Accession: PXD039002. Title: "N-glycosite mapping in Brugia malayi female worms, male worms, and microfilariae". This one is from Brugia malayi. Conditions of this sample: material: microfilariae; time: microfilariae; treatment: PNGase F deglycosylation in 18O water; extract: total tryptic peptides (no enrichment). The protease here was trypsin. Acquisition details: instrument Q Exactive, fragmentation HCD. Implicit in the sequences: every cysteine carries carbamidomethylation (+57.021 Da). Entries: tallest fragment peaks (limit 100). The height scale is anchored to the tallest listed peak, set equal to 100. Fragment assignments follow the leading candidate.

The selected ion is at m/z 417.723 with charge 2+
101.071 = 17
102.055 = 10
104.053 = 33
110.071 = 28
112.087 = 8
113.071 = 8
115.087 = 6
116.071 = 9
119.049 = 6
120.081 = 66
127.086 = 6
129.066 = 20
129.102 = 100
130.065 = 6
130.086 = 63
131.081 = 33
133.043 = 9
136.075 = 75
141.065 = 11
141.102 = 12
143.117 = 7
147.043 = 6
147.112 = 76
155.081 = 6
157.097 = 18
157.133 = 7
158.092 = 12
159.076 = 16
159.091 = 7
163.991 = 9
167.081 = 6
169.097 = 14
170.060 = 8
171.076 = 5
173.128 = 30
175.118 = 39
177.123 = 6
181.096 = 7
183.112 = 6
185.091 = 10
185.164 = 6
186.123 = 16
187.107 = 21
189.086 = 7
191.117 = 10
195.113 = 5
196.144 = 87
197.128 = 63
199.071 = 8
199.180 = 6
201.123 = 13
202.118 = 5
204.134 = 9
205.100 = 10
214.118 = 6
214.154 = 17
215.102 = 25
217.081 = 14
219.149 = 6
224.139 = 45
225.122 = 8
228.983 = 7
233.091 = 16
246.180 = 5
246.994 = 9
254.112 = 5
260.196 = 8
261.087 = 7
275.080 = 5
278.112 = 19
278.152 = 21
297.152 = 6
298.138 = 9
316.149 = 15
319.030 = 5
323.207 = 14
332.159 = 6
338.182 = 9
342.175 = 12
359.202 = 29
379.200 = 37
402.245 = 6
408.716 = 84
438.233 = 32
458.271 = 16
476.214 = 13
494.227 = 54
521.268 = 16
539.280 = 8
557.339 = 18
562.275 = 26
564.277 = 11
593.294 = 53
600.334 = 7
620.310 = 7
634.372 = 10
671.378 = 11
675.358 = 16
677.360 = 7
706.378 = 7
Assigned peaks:
* 129.102 = y(1)-H2O
* 408.716 = prec-H2O^2
* 147.112 = y(1)
* 130.086 = y(1)-NH3
* 494.227 = y(4)
* 593.294 = y(5)
* 224.139 = b(2)-H2O
* 379.200 = y(3)
* 104.053 = imm. M
* 438.233 = b(4)-H2O
* 278.152 = y(2)
* 101.071 = a(1)
* 214.154 = a(2)
* 316.149 = int VDT
* 323.207 = b(3)-H2O
* 476.214 = y(4)-H2O
* 298.138 = int VDT-H2O
* 225.122 = b(2)-NH3
* 539.280 = b(5)-H2O
* 706.378 = y(6)
* 297.152 = y(5)^2
Suggested sequence: QLVDTMK
How sure: high, 99%
Also possible: none
Matched intensity: 38% | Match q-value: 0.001 | From protein: phosphoglucomutase (alpha-D-glucose-1,6-bisphosphate-dependent) (Bm13746, A0A1I9G399) | Precursor neutral mass: 833.431 Da | Residues whose order the peaks leave open: none